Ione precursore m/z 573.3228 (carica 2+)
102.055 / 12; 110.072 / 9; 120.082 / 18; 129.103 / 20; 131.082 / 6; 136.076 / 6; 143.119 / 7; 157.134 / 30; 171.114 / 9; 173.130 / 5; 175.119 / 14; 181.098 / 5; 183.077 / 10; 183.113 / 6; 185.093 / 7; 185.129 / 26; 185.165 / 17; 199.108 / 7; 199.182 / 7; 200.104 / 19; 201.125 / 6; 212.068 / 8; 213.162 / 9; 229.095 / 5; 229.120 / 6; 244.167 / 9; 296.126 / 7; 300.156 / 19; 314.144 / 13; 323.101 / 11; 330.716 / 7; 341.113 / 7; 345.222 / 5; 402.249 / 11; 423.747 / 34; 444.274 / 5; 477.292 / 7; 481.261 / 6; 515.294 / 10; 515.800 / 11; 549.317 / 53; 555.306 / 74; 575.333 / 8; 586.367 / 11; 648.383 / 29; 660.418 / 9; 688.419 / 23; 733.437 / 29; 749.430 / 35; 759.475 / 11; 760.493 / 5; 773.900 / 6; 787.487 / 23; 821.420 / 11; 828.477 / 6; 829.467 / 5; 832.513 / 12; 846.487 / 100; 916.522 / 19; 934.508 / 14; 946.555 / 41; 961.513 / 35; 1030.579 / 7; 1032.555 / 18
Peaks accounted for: 846.487 (y7); 549.317 (y4); 749.430 (y6); 961.513 (y8); 423.747 (y7++); 157.134 (a2); 648.383 (y5); 185.129 (b2); 300.156 (b3); 1032.555 (y9); 120.082 (immonium F); 175.119 (y1); 402.249 (y3); 171.114 (int(PT-CO)); 199.108 (int(PT)); 828.477 (y7-H2O); 481.261 (y8++); 201.125 (int(TV)); 183.113 (int(TV-H2O)); 181.098 (int(PT-H2O)); 173.130 (int(TV-CO)); 829.467 (y7-NH3)
Assignment: LADPTVFLNR - 99%
PTMs: none | Chemical formula: C52H84N14O15 | Calculated mass: 1144.6241 Da | Error: +6.1 ppm | Intensity explained: 47% | Backbone bonds with an ion: 8 of 9 | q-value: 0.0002 | Precursor neutral mass: 1144.631 Da

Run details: Taxon: Desulfofundulus sp. TPOSR. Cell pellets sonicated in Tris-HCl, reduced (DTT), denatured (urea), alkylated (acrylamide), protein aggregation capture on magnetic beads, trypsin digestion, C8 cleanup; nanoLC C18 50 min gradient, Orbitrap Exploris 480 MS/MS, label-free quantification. Conditions of this sample: strain: TPOSR (DSM 110707); genome: GCF_011393055.1; material: cells; treatment: lactate (20 mM) as electron donor; time: mid-exponential phase. The digesting enzyme was trypsin. MS2 spectra: HCD, acquired on Orbitrap Exploris 480.